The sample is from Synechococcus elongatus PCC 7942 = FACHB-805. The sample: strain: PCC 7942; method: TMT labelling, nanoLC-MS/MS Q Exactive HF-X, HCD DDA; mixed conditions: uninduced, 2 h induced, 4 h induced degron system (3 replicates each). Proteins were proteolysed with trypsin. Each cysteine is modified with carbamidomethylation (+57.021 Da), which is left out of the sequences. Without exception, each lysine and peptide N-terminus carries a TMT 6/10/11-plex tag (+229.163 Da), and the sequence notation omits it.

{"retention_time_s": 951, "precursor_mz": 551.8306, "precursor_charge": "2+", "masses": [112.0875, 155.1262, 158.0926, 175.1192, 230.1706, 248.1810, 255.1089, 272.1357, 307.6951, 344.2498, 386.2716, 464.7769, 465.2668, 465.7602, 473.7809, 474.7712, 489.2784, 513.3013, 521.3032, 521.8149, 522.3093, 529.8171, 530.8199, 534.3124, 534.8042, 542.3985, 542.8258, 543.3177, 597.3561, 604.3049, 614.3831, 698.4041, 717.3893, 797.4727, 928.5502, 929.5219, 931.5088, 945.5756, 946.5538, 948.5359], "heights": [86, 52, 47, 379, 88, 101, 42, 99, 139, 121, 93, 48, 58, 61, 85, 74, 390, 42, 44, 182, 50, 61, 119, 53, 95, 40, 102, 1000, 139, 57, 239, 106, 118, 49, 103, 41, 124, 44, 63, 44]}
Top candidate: RIDTVNR
ID confidence: 0.98
Mods: only the fixed ones
Chemical formula: C43[13C]4H84N15[15N]O14
Mass error: +0.8 ppm
Cleavages seen: 4 of 6
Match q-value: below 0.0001
Order not fixed by the main ion series: T4-N6
Fragment annotation: 112.0875 = immonium R-17, 158.0926 = y(1)-17, 175.1192 = y(1), 230.1706 = intact tag, 272.1357 = y(2)-17, 386.2716 = b(1), 464.7769 = b(6)^2, 489.2784 = y(4), 542.8258 = precursor-18^2, 543.3177 = precursor-17^2, 597.3561 = b(3)-17, 604.3049 = y(5), 614.3831 = b(3), 698.4041 = b(4)-17, 717.3893 = y(6), 797.4727 = b(5)-17, 928.5502 = b(6)